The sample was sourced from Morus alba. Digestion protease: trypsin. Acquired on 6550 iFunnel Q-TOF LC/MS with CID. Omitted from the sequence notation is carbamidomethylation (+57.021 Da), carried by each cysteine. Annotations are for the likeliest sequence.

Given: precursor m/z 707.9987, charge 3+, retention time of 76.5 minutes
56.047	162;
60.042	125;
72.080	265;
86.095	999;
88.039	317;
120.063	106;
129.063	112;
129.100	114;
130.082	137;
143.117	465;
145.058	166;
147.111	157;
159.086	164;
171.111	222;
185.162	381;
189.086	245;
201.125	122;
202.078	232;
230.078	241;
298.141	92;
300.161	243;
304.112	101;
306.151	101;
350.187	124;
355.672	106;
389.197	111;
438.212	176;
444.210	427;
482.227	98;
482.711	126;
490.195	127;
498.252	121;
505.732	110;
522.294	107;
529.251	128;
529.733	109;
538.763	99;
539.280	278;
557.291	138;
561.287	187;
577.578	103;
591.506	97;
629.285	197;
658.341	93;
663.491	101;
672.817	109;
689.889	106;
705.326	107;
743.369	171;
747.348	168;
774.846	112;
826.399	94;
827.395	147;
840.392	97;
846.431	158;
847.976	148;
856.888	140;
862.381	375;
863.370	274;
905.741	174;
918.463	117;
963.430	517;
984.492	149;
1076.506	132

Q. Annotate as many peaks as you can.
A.
147.111: y1
561.287: y5
747.348: y7
862.381: y8
963.430: y9
1076.506: y10
538.763: y10^2+
230.078: b2
444.210: b4
557.291: b5
743.369: b6
774.846: y14-17^2+
539.280: b5-18
826.399: b7-18
827.395: b7-17
88.039: a1
202.078: a2
189.086: internal TS
304.112: internal TSD
490.195: internal WTSD
86.095: imm L/I

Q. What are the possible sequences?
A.
1. DNLTLWTSDITDDAGDEIK - 99%

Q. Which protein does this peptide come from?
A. 14-3-3 protein 4 (L484_008661, W9RXJ7, Morus notabilis), residues 331 to 349.

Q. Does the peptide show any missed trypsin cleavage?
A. None present.